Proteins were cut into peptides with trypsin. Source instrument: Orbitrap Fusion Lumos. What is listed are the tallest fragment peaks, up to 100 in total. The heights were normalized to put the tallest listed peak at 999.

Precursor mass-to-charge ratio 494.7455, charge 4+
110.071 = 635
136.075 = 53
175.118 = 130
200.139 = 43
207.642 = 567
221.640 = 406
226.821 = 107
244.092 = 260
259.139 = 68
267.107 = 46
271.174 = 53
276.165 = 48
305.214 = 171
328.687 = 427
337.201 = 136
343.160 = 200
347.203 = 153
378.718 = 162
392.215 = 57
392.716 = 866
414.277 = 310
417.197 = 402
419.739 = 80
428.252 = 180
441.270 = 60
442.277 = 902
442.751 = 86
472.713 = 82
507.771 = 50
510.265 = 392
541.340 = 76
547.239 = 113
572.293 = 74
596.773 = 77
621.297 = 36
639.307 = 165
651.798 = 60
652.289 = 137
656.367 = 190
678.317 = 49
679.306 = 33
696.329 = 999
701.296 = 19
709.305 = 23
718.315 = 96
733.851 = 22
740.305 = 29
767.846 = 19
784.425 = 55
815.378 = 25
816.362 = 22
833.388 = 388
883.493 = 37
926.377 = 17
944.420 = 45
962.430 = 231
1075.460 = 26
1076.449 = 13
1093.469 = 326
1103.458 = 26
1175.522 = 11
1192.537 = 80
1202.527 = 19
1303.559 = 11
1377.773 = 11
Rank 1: (tmtpro)-HVDQVMEHGEYATR (99%)
Modified residues: a TMTpro tag on the N-terminus | Molecular formula: C78[13C]7H131N23[15N]2O27S | Share of listed intensity explained: 85% | Stretches of unproven order: none
Identified fragments: [(696.329, "y6"), (442.277, "b1"), (392.716, "b4^2+"), (110.071, "immonium H"), (328.687, "b3^2+"), (221.640, "b1^2+"), (417.197, "y7^2+"), (510.265, "y4"), (833.388, "y7"), (1093.469, "y9"), (414.277, "a1"), (244.092, "internal DQ"), (962.430, "y8"), (343.160, "internal VDQ"), (656.367, "b3"), (305.214, "cleaved tag"), (639.307, "y5"), (347.203, "y3"), (652.289, "y11-NH3^2+"), (175.118, "y1"), (547.239, "y9^2+"), (718.315, "y12^2+"), (472.713, "y8-H2O^2+"), (1192.537, "y10"), (596.773, "y10^2+"), (541.340, "b2"), (572.293, "b7^2+"), (259.139, "y2-NH3"), (651.798, "y11-H2O^2+"), (784.425, "b4"), (271.174, "b2^2+"), (136.075, "immonium Y"), (507.771, "b6^2+"), (678.317, "y6-H2O"), (276.165, "y2"), (267.107, "internal EH"), (944.420, "y8-H2O"), (883.493, "b5"), (621.297, "y5-H2O"), (679.306, "y6-NH3"), (1075.460, "y9-H2O"), (815.378, "b11^2+"), (709.305, "y12-H2O^2+"), (733.851, "b10^2+"), (816.362, "y7-NH3"), (767.846, "y13^2+"), (1076.449, "y9-NH3"), (1303.559, "y11-NH3")]